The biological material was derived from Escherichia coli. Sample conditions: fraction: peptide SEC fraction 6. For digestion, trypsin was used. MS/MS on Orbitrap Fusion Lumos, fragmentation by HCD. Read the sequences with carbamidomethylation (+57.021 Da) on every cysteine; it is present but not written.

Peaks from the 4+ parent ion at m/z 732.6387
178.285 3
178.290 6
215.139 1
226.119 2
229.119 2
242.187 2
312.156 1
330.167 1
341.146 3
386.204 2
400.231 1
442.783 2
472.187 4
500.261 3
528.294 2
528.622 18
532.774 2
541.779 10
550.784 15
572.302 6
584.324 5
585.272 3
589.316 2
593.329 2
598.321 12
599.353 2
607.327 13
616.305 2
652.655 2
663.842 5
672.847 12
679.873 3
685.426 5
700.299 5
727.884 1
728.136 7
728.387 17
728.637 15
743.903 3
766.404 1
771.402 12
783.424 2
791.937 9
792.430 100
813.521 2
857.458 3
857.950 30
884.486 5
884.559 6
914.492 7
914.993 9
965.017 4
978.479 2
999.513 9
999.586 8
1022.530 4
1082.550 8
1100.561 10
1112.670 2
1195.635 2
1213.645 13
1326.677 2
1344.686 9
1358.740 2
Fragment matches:
685.426,y7
813.521,y8 +K
884.559,y9 +A
442.783,y9 2+
999.586,y10 +N(deam)
1112.670,y11 +I
1358.740,y13 +DM
679.873,y13 2+
743.903,y14 2+ +Q
792.430,y15 2+ +P
528.622,y15 3+
857.950,y16 2+ +M
572.302,y16 3+
914.492,y17 2+ +L
965.017,y18 2+ +T
1022.530,y19 2+ +D
599.353,b5
771.402,b7 +GD
386.204,b7 2+
884.486,b8 +L
999.513,b9 +D
500.261,b9 2+
1100.561,b10 +T
550.784,b10 2+
1213.645,b11 +L
607.327,b11 2+
1344.686,b12 +M
672.847,b12 2+
783.424,y15-H2O 2+
1082.550,b10-H2O
541.779,b10-H2O 2+
1195.635,b11-H2O
598.321,b11-H2O 2+
1326.677,b12-H2O
663.842,b12-H2O 2+
728.136,precursor-H2O 4+
728.387,precursor-NH3 4+
215.139,internal-TL
226.119,internal-PQ
229.119,internal-DL
312.156,internal-LDT-H2O
330.167,internal-LDT
341.146,internal-PQD
472.187,internal-MPQD
585.272,internal-PQDMI
700.299,internal-PQDMIN(deam)
728.637,precursor-NH3 4+ M+1
914.993,y17 2+ M+1
Shortlist:
* ERLSLGDLDTLMPQDMIN(deam)AKPISAAVK (prob. 99%)
Error: +3.9 ppm
Matched intensity: 90%
Cleavages seen: 14 of 26
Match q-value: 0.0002
Source protein: DNA-directed RNA polymerase subunit beta (rpoB, P0A8V4)
Residues: 477-503
Protein's organism: Escherichia coli
Precursor neutral mass: 2926.526 Da
Order not fixed by the main ion series: E1-L5, G6-D7, D15-M16, P21-K27